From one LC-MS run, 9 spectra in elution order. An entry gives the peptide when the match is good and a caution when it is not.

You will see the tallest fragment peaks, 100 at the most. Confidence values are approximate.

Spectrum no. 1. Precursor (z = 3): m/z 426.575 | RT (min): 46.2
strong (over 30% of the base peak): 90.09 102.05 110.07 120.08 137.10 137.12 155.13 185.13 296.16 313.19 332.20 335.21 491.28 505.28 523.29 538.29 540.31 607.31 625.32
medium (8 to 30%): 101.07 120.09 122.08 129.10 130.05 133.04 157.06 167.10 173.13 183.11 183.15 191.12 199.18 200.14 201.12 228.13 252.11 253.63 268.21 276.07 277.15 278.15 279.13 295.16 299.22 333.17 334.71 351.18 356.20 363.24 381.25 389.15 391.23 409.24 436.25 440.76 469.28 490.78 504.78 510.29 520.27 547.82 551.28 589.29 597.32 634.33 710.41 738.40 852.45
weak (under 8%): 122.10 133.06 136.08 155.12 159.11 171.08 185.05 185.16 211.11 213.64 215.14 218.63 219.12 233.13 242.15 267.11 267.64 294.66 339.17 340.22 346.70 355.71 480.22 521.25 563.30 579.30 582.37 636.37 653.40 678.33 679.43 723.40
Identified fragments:
185.13: y1 +R(+10.01)
313.19: y2 +Q
213.64: y3^2+ +I
540.31: y4 +N
653.40: y5 +L
296.16: b2 +ER(+10.01)
409.24: b3 +L
538.29: b4 +E
625.32: b5 +S
738.40: b6 +L
852.45: b7 +N
523.29: y4-17
636.37: y5-17
723.40: y6-17
278.15: b2-18
279.13: b2-17
391.23: b3-18
520.27: b4-18
607.31: b5-18
102.05: a1
381.25: a3
510.29: a4
597.32: a5
710.41: a6
101.07: imm(Q)
Rank 1: ER(+10.01)LESLNIQR(+10.01) 99%
Modifications: a heavy SILAC label on R2 and a heavy SILAC label on R10
Elemental formula: C40[13C]12H92N10[15N]8O18
Intensity explained: 38%
Protein: Eukaryotic translation initiation factor 3 subunit A (EIF3A, Q14152)
Species: Homo sapiens

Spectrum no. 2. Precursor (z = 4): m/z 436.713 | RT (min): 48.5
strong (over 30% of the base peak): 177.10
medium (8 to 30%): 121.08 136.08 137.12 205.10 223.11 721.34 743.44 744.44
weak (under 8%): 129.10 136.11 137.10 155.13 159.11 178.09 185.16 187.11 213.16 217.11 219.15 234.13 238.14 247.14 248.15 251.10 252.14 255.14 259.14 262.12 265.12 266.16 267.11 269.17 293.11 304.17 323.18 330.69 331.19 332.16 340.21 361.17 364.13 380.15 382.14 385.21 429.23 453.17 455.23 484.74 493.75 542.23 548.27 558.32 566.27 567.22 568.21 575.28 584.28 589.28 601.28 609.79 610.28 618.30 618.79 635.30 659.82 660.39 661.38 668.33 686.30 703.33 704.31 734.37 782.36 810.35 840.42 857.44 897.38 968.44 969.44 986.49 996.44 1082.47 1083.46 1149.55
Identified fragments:
155.13: y1 +K(+8.01)
269.17: y2 +N
340.21: y3 +A
455.23: y4 +D
584.28: y5 +E
721.34: y6 +H
361.17: y6^2+
857.44: y7 +K(+8.01)
429.23: y7^2+
986.49: y8 +E
493.75: y8^2+
1149.55: y9 +Y
575.28: y9^2+
618.79: y10^2+ +S
668.33: y11^2+ +V
205.10: b2 +GF
262.12: b3 +G
137.12: y1-18
252.14: y2-17
323.18: y3-17
566.27: y5-18
703.33: y6-18
704.31: y6-17
840.42: y7-17
484.74: y8-18^2+
609.79: y10-18^2+
610.28: y10-17^2+
659.82: y11-17^2+
177.10: a2
159.11: VS-28 internal
187.11: VS internal
219.15: FV-28 internal
223.11: SY-28 internal
247.14: FV internal
248.15: EK(+8.01)-18 internal
251.10: SY internal
265.12: YE-28 internal
266.16: EK(+8.01) internal
267.11: HE internal
293.11: YE internal
304.17: GFV internal
364.13: HED-18 internal
380.15: SYE internal
382.14: HED internal
453.17: HEDA internal
136.08: imm(Y)
Rank 1: GFGFVSYEK(+8.01)HEDANK(+8.01) 99%
Modifications: a heavy SILAC label on K9 and a heavy SILAC label on K15
Elemental formula: C66[13C]12H110N16[15N]4O25
Intensity explained: 75%
Protein: Polyadenylate-binding protein 4 (PABPC4, Q13310)
Species: Homo sapiens

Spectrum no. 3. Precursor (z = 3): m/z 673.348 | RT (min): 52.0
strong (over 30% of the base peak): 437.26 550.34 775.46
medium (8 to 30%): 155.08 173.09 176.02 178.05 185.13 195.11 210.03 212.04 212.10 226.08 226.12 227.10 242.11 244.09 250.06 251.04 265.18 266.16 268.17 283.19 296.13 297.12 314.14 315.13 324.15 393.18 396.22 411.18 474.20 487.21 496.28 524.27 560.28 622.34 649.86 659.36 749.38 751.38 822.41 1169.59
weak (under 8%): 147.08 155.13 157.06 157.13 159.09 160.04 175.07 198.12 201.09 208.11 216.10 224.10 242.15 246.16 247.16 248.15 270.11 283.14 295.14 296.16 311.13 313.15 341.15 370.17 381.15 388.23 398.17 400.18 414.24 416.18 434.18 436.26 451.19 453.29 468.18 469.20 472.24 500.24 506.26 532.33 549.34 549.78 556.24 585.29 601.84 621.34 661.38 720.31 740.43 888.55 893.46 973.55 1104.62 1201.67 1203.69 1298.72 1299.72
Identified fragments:
155.13: y1 +K(+8.01)
283.19: y2 +Q
453.29: y4 +GL
550.34: y5 +P
775.46: y7 +PQ
388.23: y7^2+
1104.62: y10 +ESL
1201.67: y11 +P
1298.72: y12 +P
649.86: y12^2+
175.07: b2 +SS
720.31: b8
265.18: y2-18
266.16: y2-17
436.26: y4-17
661.38: y6-17
157.06: b2-18
244.09: b3-18
315.13: b4-18
416.18: b5-18
487.21: b6-18
147.08: a2
268.17: PGL internal
283.14: QPG internal
295.14: SQP-18 internal
296.13: PES-18 internal
313.15: SQP internal
314.14: PES internal
324.15: PPE internal
396.22: QPGL internal
411.18: PPES internal
524.27: PPESL internal
621.34: PQPGLQ internal
Rank 1: SSSATASQPPESLPQPGLQK(+8.01) 99%
Modifications: a heavy SILAC label on K20
Elemental formula: C79[13C]6H140N22[15N]2O32
Intensity explained: 41%
Protein: Protein PRRC2B (PRRC2B, Q5JSZ5)
Species: Homo sapiens

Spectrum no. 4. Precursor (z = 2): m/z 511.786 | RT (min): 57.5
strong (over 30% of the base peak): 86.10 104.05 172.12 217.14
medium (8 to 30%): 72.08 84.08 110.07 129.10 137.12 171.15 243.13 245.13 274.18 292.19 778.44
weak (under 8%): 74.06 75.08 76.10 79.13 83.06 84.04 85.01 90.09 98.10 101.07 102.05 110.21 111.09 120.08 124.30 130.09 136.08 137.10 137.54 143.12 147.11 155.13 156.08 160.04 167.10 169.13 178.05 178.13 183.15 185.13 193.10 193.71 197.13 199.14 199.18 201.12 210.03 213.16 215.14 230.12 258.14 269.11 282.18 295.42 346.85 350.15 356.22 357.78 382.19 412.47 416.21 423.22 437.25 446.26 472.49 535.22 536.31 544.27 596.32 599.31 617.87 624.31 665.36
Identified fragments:
155.13: y1 +K(+8.01)
292.19: y2 +H
423.22: y3 +M
536.31: y4 +I
665.36: y5 +E
778.44: y6 +L
446.26: y7^2+ +I
245.13: b2 +MI
137.12: y1-18
274.18: y2-18
437.25: y7-18^2+
217.14: a2
215.14: LE-28 internal
243.13: LE internal
269.11: MH internal
356.22: ILE internal
382.19: IMH internal
84.04: imm(E-18)
86.10: imm(L/I)
102.05: imm(E)
104.05: imm(M)
110.07: imm(H)
Rank 1: MILEIMHK(+8.01) 99%
Modifications: a heavy SILAC label on K8
Elemental formula: C39[13C]6H79N9[15N]2O11S2
Intensity explained: 61%
Protein: Insulin-like growth factor 2 mRNA-binding protein 1 (IGF2BP1, Q9NZI8)
Species: Homo sapiens

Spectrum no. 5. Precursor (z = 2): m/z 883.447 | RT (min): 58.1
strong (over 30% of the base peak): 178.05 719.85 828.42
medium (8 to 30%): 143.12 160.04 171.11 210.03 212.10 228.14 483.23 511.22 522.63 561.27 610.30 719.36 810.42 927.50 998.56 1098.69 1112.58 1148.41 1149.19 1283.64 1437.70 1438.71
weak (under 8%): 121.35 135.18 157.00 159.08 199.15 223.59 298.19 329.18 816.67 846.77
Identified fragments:
561.27: y5
828.42: y8 +PGI
927.50: y9 +V
1112.58: y12 +GGA
1283.64: y15 +GGG
1437.70: y17 +PG
719.36: y17^2+
171.11: b2 +AV
228.14: b3 +G
329.18: b4 +T
810.42: y8-18
143.12: a2
159.08: GT internal
212.10: PGG internal
719.85: y17^2+ M+1
1438.71: y17 M+1
Rank 1: AVGTPGGGGGGAVPGISAMSR(+10.01) 90%
Modifications: a heavy SILAC label on R21
Elemental formula: C66[13C]6H122N20[15N]4O25S
Intensity explained: 62%
Protein: Protein PRRC2A (PRRC2A, P48634)
Species: Homo sapiens

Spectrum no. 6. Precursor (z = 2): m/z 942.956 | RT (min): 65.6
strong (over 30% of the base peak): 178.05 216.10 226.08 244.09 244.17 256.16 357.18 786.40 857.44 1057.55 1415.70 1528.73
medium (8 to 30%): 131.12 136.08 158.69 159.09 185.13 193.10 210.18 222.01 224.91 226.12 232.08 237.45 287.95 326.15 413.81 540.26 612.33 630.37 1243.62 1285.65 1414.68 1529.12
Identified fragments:
185.13: y1 +R(+10.01)
256.16: y2 +A
612.33: y5 +INE
786.40: y7 +SS
857.44: y8 +A
1057.55: y10 +IS
1243.62: y11 +W
1414.68: y13 +GN
1528.73: y14 +N
244.09: b2 +NE
357.18: b3 +I
226.08: b2-18
216.10: a2
159.09: imm(W)
Rank 1: NEINGNWISASSINEAR(+10.01) 99%
Modifications: a heavy SILAC label on R17
Elemental formula: C72[13C]6H123N21[15N]4O29
Intensity explained: 57%
Protein: Programmed cell death protein 4 (PDCD4, Q53EL6)
Species: Homo sapiens

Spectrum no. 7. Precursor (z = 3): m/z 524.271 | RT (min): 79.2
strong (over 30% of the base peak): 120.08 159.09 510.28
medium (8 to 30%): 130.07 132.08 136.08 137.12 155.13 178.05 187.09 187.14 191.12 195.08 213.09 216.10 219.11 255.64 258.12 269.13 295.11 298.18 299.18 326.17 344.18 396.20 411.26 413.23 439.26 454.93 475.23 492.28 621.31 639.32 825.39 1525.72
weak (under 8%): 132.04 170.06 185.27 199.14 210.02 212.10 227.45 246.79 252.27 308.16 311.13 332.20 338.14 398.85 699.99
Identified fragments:
155.13: y1 +K(+8.01)
299.18: y3 +GS
413.23: y4 +N
510.28: y5 +P
255.64: y5^2+
639.32: y6 +E
825.39: y7 +W
344.18: b3 +ETI
137.12: y1-18
396.20: y4-17
492.28: y5-18
621.31: y6-18
213.09: b2-18
326.17: b3-18
439.26: b4-18
191.12: AF-28 internal
212.10: PN internal
219.11: AF internal
258.12: AW internal
269.13: PNG internal
120.08: imm(F)
159.09: imm(W)
Rank 1: ETIIAFAWEPNGSK(+8.01) 99%
Modifications: a heavy SILAC label on K14
Elemental formula: C66[13C]6H107N15[15N]2O22
Intensity explained: 64%
Protein: Eukaryotic translation initiation factor 3 subunit B (EIF3B, P55884)
Species: Homo sapiens

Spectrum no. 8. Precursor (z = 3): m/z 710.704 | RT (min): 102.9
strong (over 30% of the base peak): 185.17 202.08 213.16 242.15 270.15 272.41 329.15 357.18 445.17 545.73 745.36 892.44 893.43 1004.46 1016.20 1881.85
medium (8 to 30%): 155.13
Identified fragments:
155.13: y1 +K(+8.01)
270.15: y2 +D
745.36: y6
892.44: y7 +F
202.08: b2 +SN
445.17: b4 +NE
329.15: NVD internal
357.18: NEI internal
Rank 1: SNNEIVLVLQQFDFNVDK(+8.01) 90%
Modifications: a heavy SILAC label on K18
Elemental formula: C89[13C]6H148N22[15N]2O31
Intensity explained: 45%
Protein: SPATS2-like protein (SPATS2L, Q9NUQ6)
Species: Homo sapiens

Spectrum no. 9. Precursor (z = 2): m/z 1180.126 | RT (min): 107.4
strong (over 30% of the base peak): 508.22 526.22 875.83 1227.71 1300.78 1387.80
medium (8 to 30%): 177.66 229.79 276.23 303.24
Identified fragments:
508.22: b4
Rank 1: AC(+57.02)YLVISSR(+10.01)HLSNGHYR(+10.01)GIK(+8.01) 60%; else something unlisted 40%

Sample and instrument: The analysed material came from Homo sapiens. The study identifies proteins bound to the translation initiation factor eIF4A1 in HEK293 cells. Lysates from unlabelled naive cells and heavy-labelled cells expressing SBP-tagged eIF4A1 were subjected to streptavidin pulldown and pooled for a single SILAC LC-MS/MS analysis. Sample details: strain: HEK293; material: cells; extract: streptavidin pulldown; silac mix: light naive cells vs heavy SBP-tagged eIF4A1-expressing cells. The digest was prepared with trypsin. Instrument for these spectra: Q Exactive.